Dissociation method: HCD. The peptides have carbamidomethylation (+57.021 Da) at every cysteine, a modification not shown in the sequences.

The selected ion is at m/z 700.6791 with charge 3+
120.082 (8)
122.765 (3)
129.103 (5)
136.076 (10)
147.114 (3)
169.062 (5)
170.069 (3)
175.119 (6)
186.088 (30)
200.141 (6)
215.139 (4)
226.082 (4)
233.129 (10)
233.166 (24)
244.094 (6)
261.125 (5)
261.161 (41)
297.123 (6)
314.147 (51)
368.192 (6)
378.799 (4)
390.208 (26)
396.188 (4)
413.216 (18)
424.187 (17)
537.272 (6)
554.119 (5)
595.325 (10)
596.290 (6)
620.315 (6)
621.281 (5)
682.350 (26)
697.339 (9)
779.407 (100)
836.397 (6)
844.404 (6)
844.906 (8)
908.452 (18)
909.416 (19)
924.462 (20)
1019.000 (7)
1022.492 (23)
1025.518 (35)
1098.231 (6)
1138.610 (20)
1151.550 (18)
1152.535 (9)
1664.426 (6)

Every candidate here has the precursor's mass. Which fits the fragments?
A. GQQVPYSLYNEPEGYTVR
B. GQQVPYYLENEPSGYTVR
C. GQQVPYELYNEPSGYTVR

B, GQQVPYYLENEPSGYTVR. A count of matched b and y ions gives 6 for A, 13 for B and 11 for C.

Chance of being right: 0.99
Fragment assignments:
- 136.076: Y immonium
- 169.062: b2-NH3
- 175.119: y1
- 186.088: b2
- 226.082: int EN-H2O
- 233.129: int PY-CO
- 244.094: int EN
- 261.125: int PY
- 297.123: b3-NH3
- 314.147: b3
- 390.208: y7²⁺
- 396.188: b4-NH3
- 413.216: b4
- 424.187: int PYY
- 537.272: int PYYL
- 595.325: y5
- 682.350: y6
- 779.407: y7
- 836.397: b7
- 844.404: y14²⁺
- 844.906: y14²⁺ iso1
- 908.452: y8
- 1022.492: y9
- 1151.550: y10